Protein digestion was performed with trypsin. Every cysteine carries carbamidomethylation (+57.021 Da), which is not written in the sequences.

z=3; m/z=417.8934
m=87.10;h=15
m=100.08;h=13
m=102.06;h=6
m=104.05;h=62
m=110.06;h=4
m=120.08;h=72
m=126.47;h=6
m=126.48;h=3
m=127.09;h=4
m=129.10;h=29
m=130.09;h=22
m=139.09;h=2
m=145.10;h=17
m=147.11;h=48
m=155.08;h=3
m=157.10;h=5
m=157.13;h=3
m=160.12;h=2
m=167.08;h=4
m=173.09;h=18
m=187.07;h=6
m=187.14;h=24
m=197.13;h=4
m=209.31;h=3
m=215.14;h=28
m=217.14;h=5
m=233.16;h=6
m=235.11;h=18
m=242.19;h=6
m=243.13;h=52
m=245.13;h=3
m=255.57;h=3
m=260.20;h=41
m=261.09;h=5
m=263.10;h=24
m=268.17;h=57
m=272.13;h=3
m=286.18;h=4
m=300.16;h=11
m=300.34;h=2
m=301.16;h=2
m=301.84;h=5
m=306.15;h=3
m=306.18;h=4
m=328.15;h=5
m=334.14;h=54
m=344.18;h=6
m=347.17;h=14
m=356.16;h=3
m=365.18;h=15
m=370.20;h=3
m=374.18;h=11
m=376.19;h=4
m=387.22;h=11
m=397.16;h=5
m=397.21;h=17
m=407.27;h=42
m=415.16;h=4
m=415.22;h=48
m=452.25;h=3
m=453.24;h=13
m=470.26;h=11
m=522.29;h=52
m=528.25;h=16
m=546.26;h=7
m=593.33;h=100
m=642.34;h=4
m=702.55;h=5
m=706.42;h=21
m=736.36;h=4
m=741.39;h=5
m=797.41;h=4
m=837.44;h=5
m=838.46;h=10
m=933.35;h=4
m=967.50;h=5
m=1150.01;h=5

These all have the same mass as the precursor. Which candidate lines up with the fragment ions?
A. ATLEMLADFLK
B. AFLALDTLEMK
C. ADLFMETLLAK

ATLEMLADFLK, option A. Compare the matched b and y ions: 10 for A, 2 for B and 3 for C.

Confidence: 0.99
Labelled peaks: 102.06 immonium E; 104.05 immonium M; 120.08 immonium F; 129.10 y1-H2O; 130.09 y1-NH3; 145.10 a2; 147.11 y1; 155.08 b2-H2O; 173.09 b2; 187.07 internal-AD; 187.14 internal-TL-CO; 197.13 internal-TL-H2O; 215.14 internal-TL; 217.14 internal-ML-CO; 235.11 internal-DF-CO; 242.19 y2-H2O; 243.13 internal-LE; 245.13 internal-ML; 260.20 y2; 261.09 internal-EM; 263.10 internal-DF; 268.17 b3-H2O; 286.18 b3; 300.16 internal-LAD; 334.14 internal-ADF; 344.18 internal-TLE; 356.16 internal-LEM-H2O; 374.18 internal-LEM; 376.19 internal-DFL; 397.21 b4-H2O; 407.27 y3; 415.22 b4; 522.29 y4; 528.25 b5-H2O; 546.26 b5; 593.33 y5; 706.42 y6